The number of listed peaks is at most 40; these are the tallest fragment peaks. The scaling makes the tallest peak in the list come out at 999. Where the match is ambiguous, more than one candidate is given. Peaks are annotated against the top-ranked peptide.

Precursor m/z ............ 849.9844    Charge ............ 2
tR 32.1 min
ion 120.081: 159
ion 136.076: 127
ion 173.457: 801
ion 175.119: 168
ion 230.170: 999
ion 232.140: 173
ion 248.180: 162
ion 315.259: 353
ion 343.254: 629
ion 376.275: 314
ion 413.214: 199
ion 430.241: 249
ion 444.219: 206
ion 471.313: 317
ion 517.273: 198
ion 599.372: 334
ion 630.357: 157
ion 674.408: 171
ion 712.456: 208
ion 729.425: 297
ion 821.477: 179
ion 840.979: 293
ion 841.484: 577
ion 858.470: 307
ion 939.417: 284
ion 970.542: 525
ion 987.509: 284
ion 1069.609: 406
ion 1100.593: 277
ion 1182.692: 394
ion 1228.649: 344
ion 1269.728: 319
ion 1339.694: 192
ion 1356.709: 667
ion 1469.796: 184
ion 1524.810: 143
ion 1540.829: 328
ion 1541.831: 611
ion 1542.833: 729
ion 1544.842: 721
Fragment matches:
y1	175.119
y2	232.140
y4	430.241
y5	517.273
y6	630.357
y7	729.425
y8	858.470
y9	987.509
y10	1100.593
y11	1228.649
y12	1356.709
b1	343.254
b2	471.313
b3	599.372
b4	712.456
b6	970.542
b7	1069.609
b8	1182.692
b9	1269.728
y4-NH3	413.214
y12-NH3	1339.694
a1	315.259
parent-H2O++	840.979
cleaved tag	230.170
parent-H2O++ M+1	841.484
Peptide matches:
* (+229.16)-IQQLEEVLSPTGR: near certain
Formula: C71[13C]4H128N19[15N]O24
Precursor error: +1.6 ppm
Backbone bonds with an ion: 11 of 12
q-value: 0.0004
Protein's organism: Homo sapiens
Precursor neutral mass: 1697.954 Da
Order not fixed by the main ion series: P10-T11

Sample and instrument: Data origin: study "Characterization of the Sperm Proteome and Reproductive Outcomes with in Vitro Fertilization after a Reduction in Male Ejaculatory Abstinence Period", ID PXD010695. Organism: Homo sapiens. Sample details: material: sperm from semen; clinical group: normal. Enzymatic digestion was performed using trypsin. Instrument and fragmentation method: Orbitrap Fusion, HCD.